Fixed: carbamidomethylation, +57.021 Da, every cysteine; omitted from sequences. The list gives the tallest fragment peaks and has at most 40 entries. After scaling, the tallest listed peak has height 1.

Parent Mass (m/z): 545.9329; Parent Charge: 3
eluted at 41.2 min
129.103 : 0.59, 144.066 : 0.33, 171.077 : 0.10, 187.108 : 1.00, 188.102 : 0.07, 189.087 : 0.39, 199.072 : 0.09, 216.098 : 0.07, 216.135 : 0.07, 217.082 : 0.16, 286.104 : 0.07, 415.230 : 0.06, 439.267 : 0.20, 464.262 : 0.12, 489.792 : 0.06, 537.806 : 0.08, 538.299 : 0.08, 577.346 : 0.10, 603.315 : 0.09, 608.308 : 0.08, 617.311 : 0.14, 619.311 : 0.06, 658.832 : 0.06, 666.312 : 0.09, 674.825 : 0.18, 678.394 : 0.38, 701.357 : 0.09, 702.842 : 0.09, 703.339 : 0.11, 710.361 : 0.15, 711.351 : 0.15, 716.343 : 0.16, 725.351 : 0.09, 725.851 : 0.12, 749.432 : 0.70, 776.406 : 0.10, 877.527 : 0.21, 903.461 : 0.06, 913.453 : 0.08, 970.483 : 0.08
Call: DTSSKFGHGRFQTPA (probable)
Share of listed intensity explained: 40%
Backbone bonds with an ion: 5 of 14
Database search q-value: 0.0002
From protein: 60S ribosomal protein L3 (LOC113506956, A0A7E5WYP5)
Position in protein: 369-383
Taxon: Trichoplusia ni
Precursor neutral mass: 1634.777 Da
Interpreted peaks:
129.103 : 0.59 [?], 144.066 : 0.33 [?], 171.077 : 0.10 [?], 187.108 : 1.00 [y2+], 188.102 : 0.07 [?], 189.087 : 0.39 [a2+], 199.072 : 0.09 [b2-H2O+], 216.098 : 0.07 [?], 216.135 : 0.07 [?], 217.082 : 0.16 [b2+], 286.104 : 0.07 [b3-H2O+], 415.230 : 0.06 [?], 439.267 : 0.20 [?], 464.262 : 0.12 [?], 489.792 : 0.06 [?], 537.806 : 0.08 [?], 538.299 : 0.08 [?], 577.346 : 0.10 [?], 603.315 : 0.09 [?], 608.308 : 0.08 [?], 617.311 : 0.14 [?], 619.311 : 0.06 [?], 658.832 : 0.06 [?], 666.312 : 0.09 [b6+], 674.825 : 0.18 [b12++], 678.394 : 0.38 [?], 701.357 : 0.09 [y13-H2O++], 702.842 : 0.09 [?], 703.339 : 0.11 [?], 710.361 : 0.15 [y13++], 711.351 : 0.15 [?], 716.343 : 0.16 [b13-H2O++], 725.351 : 0.09 [b13++], 725.851 : 0.12 [b13++ 13C], 749.432 : 0.70 [?], 776.406 : 0.10 [y7+], 877.527 : 0.21 [?], 903.461 : 0.06 [?], 913.453 : 0.08 [?], 970.483 : 0.08 [y9+]

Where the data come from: In terms of species, the sample is from Trichoplusia ni. Recorded for this sample: strain: High Five cells; material: purified recombinant human UBR4/KCMF1/CALM1 complex with copurified insect proteins; extract: HisTrap affinity and size-exclusion purification. enzyme=Asp-N. Setup: Orbitrap Exploris 480, HCD.